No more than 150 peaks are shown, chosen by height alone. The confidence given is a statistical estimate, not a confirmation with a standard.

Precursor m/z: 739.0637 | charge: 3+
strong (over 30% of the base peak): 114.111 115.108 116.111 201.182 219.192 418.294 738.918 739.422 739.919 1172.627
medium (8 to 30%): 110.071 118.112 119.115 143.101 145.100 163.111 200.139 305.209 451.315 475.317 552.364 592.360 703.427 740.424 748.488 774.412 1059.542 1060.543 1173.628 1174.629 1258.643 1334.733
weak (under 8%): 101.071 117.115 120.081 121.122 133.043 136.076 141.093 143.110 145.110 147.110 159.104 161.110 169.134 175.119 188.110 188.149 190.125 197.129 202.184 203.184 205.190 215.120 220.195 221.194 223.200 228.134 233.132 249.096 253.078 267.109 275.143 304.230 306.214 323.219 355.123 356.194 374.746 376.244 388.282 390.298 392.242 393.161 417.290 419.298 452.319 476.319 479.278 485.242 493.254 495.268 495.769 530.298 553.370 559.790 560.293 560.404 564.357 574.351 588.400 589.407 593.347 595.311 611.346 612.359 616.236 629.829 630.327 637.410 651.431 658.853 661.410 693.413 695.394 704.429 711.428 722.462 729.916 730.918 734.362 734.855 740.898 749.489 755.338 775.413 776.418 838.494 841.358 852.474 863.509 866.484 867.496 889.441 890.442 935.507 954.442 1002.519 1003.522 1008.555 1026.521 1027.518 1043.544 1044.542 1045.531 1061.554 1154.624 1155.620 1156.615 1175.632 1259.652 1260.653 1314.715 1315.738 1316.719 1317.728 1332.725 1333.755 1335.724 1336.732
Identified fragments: [(451.315, "y1"), (552.364, "y2"), (651.431, "y3"), (748.488, "y4"), (374.746, "y4++"), (863.509, "y5"), (228.134, "b2"), (356.194, "b3"), (493.254, "b4"), (852.474, "b7"), (495.268, "b8++"), (559.790, "b9++"), (595.311, "b10++"), (734.362, "b12++"), (1008.555, "y6-H2O"), (200.139, "a2"), (101.071, "immonium Q"), (110.071, "immonium H"), (136.076, "immonium Y"), (305.209, "tag ion"), (114.111, "reporter"), (115.108, "reporter"), (116.111, "reporter"), (117.115, "reporter"), (118.112, "reporter"), (119.115, "reporter"), (121.122, "reporter"), (306.214, "tag ion 13C"), (452.319, "y1 13C"), (495.769, "b8++ 13C"), (553.370, "y2 13C"), (560.293, "b9++ 13C"), (749.489, "y4 13C")]
Leading candidate: NIQHVFIHEAYDPVTK(itraq8) [0.99]
Modified residues: an iTRAQ 8-plex tag on K16; Theoretical neutral mass: 2214.1740 Da; Mass error: -2.1 ppm; Cleavages seen: 12 of 15; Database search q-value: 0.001; From protein: Ovochymase-2 protein (C7M84_019889, A0A423SDJ5); Location: 102-117; Residues the ladder does not order: N1-I2, V5-I7

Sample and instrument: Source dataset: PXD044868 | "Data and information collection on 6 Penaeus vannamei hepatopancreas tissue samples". Source organism: Penaeus vannamei. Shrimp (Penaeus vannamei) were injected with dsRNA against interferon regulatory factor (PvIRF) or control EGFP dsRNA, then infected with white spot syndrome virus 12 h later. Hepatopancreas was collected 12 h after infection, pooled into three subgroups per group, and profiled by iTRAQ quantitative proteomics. For digestion, trypsin was used. Analysis was carried out on Q Exactive HF.